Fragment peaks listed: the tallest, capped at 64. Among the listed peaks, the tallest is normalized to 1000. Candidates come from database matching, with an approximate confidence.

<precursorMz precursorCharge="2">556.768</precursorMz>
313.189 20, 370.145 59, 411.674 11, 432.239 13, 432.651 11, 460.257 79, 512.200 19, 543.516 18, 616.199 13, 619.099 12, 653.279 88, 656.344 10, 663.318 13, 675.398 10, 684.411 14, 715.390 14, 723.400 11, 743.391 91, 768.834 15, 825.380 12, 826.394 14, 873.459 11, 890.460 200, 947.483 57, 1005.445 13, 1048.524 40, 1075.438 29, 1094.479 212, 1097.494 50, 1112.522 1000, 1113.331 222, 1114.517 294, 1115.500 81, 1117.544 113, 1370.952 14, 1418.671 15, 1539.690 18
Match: KPSFPWFGM(ox)
Posterior probability: 99%
Mods: oxidation on M9
Monoisotopic mass: 1111.5161 Da
From protein: Pantothenate kinase 3 (PANK3, Q9H999)
Position in protein: 8-16
Stretches of unproven order: K1-S3, P5-W6
Interpreted peaks:
- b3, 313.189
- y3, 370.145
- b4, 460.257
- y5, 653.279
- a6, 715.390
- b6, 743.391
- b7, 890.460
- b8, 947.483
- p, 1112.522

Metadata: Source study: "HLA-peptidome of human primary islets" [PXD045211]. The sample derives from Homo sapiens. Sample conditions: material: pancreatic islets; clinical group: non-diabetic donor; treatment: none (untreated); extract: HLA class I-bound peptides (W6/32 immunoprecipitation). The peptides went into the measurement without being digested by a protease. The measurements were made on timsTOF SCP.